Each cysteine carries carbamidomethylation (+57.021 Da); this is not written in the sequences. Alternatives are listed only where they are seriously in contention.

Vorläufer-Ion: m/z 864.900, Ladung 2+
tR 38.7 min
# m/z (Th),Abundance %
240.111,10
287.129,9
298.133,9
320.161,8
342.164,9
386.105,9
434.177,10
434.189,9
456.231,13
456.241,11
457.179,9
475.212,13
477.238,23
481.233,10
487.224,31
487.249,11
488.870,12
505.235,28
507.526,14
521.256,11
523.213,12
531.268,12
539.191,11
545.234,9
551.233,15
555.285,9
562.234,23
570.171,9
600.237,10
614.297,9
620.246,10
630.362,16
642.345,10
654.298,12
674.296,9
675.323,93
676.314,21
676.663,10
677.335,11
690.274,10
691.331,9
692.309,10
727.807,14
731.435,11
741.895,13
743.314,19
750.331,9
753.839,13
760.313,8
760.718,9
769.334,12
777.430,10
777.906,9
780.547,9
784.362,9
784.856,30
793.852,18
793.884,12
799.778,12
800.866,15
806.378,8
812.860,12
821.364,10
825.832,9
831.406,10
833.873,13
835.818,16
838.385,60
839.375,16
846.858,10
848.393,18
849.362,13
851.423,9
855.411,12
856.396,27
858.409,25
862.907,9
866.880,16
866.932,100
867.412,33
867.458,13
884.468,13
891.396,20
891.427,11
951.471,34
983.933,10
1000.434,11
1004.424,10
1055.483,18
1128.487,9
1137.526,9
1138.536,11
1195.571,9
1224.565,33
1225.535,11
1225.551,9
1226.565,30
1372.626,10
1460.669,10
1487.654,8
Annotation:
ion	m/z
y4	434.189
y5 +Q	562.234
y6 +L	675.323
y7 +Y	838.385
y8 +L	951.471
y10 +N[Deamidated]A	1137.526
y11 +S	1224.565
y14(2+) +QSF	793.884
b5	505.235
b9	891.427
y7-17	821.364
y14-18(2+)	784.856
b5-18	487.224
b7-17	690.274
b8-18	760.313
prec-17(2+)	856.396
y10 13C	1138.536
Proposed peptide: AAQSFSN[Deamidated]ALYLQDGDK
Probability correct: 90%
Modified residues: deamidation on N7 | Formula: C75H113N19O28 | Intensity explained: 28% | Bond coverage: 8 of 15 | Residues the ladder does not order: Q3-F5, N7-A8, D13-K16

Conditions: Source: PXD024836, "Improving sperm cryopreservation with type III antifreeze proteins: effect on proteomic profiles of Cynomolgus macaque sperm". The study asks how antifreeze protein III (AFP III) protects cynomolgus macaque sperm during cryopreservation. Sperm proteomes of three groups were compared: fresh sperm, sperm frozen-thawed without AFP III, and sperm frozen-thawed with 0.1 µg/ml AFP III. Conditions of this sample: organism: Macaca fascicularis; material: sperm. Proteins were subjected to digestion with trypsin. The instrument in this experiment was timsTOF Pro.